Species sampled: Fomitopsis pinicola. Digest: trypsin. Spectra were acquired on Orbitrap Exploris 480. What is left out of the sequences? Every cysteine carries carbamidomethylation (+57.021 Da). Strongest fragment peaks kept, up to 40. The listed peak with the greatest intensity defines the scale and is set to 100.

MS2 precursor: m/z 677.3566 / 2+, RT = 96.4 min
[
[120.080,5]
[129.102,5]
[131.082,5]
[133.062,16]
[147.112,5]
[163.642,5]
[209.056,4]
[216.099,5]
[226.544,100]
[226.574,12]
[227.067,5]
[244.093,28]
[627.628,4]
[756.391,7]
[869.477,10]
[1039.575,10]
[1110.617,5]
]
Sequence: DQAGLIYDALFK
Conf.: probable
Molecular formula: C63H96N14O19
Monoisotopic mass: 1352.6976 Da
Mass error: +0.8 ppm
Bonds covered: 5 of 11
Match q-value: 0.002
Protein match: Rab-GAP TBC domain-containing protein (FOMPIDRAFT_1023536, S8FRZ0)
Location: 537-548
Precursor neutral mass: 1352.699 Da
Order not shown by the fragments: D1-Q2, G4-L5, Y7-F11
Marked peaks:
ion	m/z
immonium F	120.080
y1-H2O	129.102
y1	147.112
a2	216.099
b2-NH3	227.067
b2	244.093
y6	756.391
y7	869.477
y9	1039.575
y10	1110.617